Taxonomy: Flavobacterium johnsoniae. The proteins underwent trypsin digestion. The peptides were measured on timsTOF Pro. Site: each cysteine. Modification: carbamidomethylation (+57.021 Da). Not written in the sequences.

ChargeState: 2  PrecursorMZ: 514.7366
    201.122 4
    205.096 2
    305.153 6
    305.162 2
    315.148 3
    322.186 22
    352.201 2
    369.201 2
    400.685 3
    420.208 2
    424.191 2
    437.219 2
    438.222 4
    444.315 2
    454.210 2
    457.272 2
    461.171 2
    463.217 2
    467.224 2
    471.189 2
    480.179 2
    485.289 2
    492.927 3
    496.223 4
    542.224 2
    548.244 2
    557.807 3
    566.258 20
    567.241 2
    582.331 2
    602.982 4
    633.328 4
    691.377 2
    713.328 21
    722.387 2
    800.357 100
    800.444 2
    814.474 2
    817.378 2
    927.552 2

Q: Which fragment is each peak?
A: 322.186 [y2 +FR] | 437.219 [y3 +D] | 566.258 [y4 +E] | 713.328 [y5 +F] | 800.357 [y6 +S] | 400.685 [y6^2] | 463.217 [b4] | 305.162 [y2-NH3] | 548.244 [y4-H2O] | 201.122 [a2]

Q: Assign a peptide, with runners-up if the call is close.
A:
1. DISFEDFR: secure, 99%

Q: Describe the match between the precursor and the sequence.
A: Compared with the calculated m/z (514.7378), the error amounts to -2.4 ppm.

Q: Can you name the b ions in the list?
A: b4.